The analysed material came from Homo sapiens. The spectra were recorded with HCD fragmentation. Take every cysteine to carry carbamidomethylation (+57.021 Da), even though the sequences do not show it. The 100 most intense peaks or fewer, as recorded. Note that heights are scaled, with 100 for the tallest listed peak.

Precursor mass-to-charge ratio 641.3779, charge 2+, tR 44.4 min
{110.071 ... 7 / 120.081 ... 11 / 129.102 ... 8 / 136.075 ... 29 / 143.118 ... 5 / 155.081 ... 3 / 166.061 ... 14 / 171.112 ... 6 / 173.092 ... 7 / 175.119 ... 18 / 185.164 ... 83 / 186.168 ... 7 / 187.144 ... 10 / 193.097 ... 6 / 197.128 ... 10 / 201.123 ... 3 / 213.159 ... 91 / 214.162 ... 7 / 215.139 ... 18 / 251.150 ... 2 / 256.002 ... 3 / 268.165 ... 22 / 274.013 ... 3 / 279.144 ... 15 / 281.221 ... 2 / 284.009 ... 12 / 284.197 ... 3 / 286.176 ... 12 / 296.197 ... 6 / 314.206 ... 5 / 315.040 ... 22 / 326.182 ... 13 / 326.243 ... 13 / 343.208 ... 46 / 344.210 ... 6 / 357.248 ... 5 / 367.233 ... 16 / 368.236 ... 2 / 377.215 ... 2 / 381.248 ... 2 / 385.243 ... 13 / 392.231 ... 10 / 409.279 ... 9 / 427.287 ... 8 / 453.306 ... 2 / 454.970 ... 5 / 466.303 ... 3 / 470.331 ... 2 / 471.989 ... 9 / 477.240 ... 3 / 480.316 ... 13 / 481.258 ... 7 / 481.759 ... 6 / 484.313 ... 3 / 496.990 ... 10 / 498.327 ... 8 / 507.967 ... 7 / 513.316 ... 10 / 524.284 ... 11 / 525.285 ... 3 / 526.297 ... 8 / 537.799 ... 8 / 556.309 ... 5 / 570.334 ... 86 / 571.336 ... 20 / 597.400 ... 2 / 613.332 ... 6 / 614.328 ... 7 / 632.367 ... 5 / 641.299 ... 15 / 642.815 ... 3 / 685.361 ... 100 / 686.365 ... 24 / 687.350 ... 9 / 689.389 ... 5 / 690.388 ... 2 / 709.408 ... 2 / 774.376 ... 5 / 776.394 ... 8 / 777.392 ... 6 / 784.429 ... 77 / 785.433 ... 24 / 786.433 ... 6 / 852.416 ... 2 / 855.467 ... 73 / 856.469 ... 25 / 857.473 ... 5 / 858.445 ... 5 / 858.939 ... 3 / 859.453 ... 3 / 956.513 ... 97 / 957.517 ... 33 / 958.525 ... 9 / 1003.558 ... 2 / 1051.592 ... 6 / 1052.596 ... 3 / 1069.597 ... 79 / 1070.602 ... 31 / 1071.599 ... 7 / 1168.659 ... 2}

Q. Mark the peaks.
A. 175.119 [y1]; 343.208 [y3]; 513.316 [y5]; 570.334 [y6]; 685.361 [y7]; 784.429 [y8]; 855.467 [y9]; 956.513 [y10]; 1069.597 [y11]; 1168.659 [y12]; 213.159 [b2]; 326.243 [b3]; 427.287 [b4]; 498.327 [b5]; 597.400 [b6]; 326.182 [y3-NH3]; 1051.592 [y11-H2O]; 526.297 [y11-H2O^2+]; 409.279 [b4-H2O]; 480.316 [b5-H2O]; 185.164 [a2]; 470.331 [a5]; 632.367 [precursor-H2O^2+]; 143.118 [internal-AV-CO]; 155.081 [internal-TA-H2O]; 171.112 [internal-AV]; 173.092 [internal-TA]; 187.144 [internal-LT-CO]; 197.128 [internal-LT-H2O]; 215.139 [internal-LT]; 268.165 [internal-GIP]; 286.176 [internal-LTA]; 296.197 [internal-VLT-H2O]; 314.206 [internal-VLT]; 385.243 [internal-VLTA]; 186.168 [a2 iso1]; 214.162 [b2 iso1]; 344.210 [y3 iso1]; 571.336 [y6 iso1]; 686.365 [y7 iso1]; 785.433 [y8 iso1]; 786.433 [y8 iso2]; 856.469 [y9 iso1]; 857.473 [y9 iso2]; 957.517 [y10 iso1]; 958.525 [y10 iso2]; 1052.596 [y11-H2O iso1]; 1070.602 [y11 iso1]; 1071.599 [y11 iso2]

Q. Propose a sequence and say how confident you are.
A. LVLTAVDGGIPAR (99%)

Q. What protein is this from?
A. Protocadherin alpha-C2 (PCDHAC2, Q9Y5I4), residues 225 to 237.

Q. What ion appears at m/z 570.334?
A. The peak at m/z 570.334 comes from y6, that is, the last 6 residues (GGIPAR), charge 1+.